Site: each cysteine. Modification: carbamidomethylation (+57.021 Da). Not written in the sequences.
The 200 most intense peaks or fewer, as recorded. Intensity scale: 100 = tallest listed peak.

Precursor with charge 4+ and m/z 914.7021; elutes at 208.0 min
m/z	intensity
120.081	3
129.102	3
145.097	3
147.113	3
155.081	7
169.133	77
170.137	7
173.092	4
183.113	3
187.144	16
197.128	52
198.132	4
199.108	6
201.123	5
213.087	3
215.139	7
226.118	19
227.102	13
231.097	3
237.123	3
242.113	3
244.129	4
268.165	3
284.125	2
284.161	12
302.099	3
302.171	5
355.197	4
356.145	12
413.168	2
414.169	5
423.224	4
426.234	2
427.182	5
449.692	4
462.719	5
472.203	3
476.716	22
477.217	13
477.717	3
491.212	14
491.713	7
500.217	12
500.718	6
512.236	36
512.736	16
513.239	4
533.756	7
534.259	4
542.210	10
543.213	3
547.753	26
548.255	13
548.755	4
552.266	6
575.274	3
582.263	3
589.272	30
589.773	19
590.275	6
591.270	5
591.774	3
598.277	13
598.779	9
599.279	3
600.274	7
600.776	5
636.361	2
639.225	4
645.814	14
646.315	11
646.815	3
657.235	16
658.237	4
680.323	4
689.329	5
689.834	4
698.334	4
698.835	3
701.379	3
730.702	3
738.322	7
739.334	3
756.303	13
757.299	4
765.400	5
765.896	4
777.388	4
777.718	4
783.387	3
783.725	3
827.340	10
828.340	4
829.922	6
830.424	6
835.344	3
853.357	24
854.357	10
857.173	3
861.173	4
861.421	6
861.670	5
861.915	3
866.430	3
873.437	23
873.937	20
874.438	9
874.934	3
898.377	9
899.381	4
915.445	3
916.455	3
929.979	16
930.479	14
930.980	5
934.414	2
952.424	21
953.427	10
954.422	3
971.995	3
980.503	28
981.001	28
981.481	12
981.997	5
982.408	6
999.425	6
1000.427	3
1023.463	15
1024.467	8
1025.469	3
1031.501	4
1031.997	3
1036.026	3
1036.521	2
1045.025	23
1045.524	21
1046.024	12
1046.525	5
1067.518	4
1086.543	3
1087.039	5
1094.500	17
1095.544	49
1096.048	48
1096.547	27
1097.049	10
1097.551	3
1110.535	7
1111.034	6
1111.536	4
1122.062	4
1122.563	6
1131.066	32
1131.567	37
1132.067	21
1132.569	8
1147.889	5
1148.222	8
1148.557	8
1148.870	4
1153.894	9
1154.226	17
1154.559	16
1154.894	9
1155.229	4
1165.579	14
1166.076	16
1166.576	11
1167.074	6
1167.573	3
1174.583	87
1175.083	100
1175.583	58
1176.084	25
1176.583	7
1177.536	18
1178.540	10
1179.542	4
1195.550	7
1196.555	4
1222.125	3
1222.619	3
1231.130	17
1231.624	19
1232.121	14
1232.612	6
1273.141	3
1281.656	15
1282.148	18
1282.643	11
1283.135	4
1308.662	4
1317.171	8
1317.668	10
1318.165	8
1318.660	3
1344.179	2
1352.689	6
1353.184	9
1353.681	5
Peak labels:
y1: 147.11
y10(2+): 636.36
y12(2+): 765.40
y13(2+): 829.92
y14(2+): 873.44
y15(2+): 929.98
y16(2+): 980.50
y17(2+): 1045.03
y18(2+): 1095.54
y18(3+): 730.70
y19(2+): 1131.07
y20(2+): 1174.58
y20(3+): 783.39
y21(2+): 1231.13
y22(2+): 1281.66
y23(2+): 1317.17
y24(2+): 1352.69
y31(3+): 1153.89
b2: 197.13
b4: 423.22
b5: 552.27
b8: 853.36
b9: 952.42
b10: 1023.46
b11: 1094.50
b12: 1195.55
y1-H2O: 129.10
y2-NH3: 201.12
y16-NH3(2+): 972.00
y17-H2O(2+): 1036.03
y18-H2O(2+): 1086.54
y18-NH3(2+): 1087.04
y19-H2O(2+): 1122.06
y19-NH3(2+): 1122.56
y20-H2O(2+): 1165.58
y21-H2O(2+): 1222.13
y22-NH3(2+): 1273.14
y23-NH3(2+): 1308.66
y24-NH3(2+): 1344.18
b8-H2O: 835.34
b9-H2O: 934.41
b12-H2O: 1177.54
a2: 169.13
internal-AT-CO: 145.10
internal-AT-H2O: 155.08
internal-AT: 173.09
internal-TI-CO: 187.14
internal-PE-CO: 199.11
internal-TE-H2O: 213.09
internal-TI: 215.14
internal-AAT-H2O: 226.12
internal-PE: 227.10
internal-TE: 231.10
internal-AAT: 244.13
internal-TIS-H2O: 284.16
internal-GED: 302.10
internal-TIS: 302.17
internal-PEE: 356.15
internal-PEEG: 413.17
internal-PEEGE: 542.21
internal-PEEGED: 657.24
a2 isotope: 170.14
b2 isotope: 198.13
internal-PEEGE isotope: 543.21
internal-PEEGED isotope: 658.24
y12(2+) isotope: 765.90
y20(3+) isotope: 783.73
y13(2+) isotope: 830.42
b8 isotope: 854.36
y14(2+) isotope: 873.94
y14(2+) 2nd isotope: 874.44
y14(2+) 3rd isotope: 874.93
y15(2+) isotope: 930.48
y15(2+) 2nd isotope: 930.98
b9 isotope: 953.43
b9 2nd isotope: 954.42
y16(2+) isotope: 981.00
b10 isotope: 1024.47
b10 2nd isotope: 1025.47
y17-H2O(2+) isotope: 1036.52
y17(2+) isotope: 1045.52
y17(2+) 2nd isotope: 1046.02
y17(2+) 3rd isotope: 1046.53
y18(2+) isotope: 1096.05
y18(2+) 2nd isotope: 1096.55
y18(2+) 3rd isotope: 1097.05
y19(2+) isotope: 1131.57
y19(2+) 2nd isotope: 1132.07
y19(2+) 3rd isotope: 1132.57
y31(3+) isotope: 1154.23
y31(3+) 2nd isotope: 1154.56
y31(3+) 3rd isotope: 1154.89
y20-H2O(2+) isotope: 1166.08
y20-H2O(2+) 2nd isotope: 1166.58
y20-H2O(2+) 3rd isotope: 1167.07
y20(2+) isotope: 1175.08
y20(2+) 2nd isotope: 1175.58
y20(2+) 3rd isotope: 1176.08
b12-H2O isotope: 1178.54
b12-H2O 2nd isotope: 1179.54
b12 isotope: 1196.56
y21-H2O(2+) isotope: 1222.62
y21(2+) isotope: 1231.62
y21(2+) 2nd isotope: 1232.12
y21(2+) 3rd isotope: 1232.61
y22(2+) isotope: 1282.15
y22(2+) 2nd isotope: 1282.64
y22(2+) 3rd isotope: 1283.14
y23(2+) isotope: 1317.67
y23(2+) 2nd isotope: 1318.17
y23(2+) 3rd isotope: 1318.66
y24(2+) isotope: 1353.18
y24(2+) 2nd isotope: 1353.68
Rank 1: PVPEEGEDVAATISATETLSEEEQEELRRELAK, very high, 99%
Molecular formula: C153H251N41O62; Calculated mass: 3654.7748 Da; Bond coverage: 19 of 32; Protein match: Tumor protein D52 (TPD52, P55327); Residues the ladder does not order: P1-V2, P3-E4, G6-D8, Q24-A32

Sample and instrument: Source organism: Homo sapiens. Recorded for this sample: material: colorectal tissue, microdissected cells (FFPE); clinical group: adenoma. How were the ions fragmented? By HCD.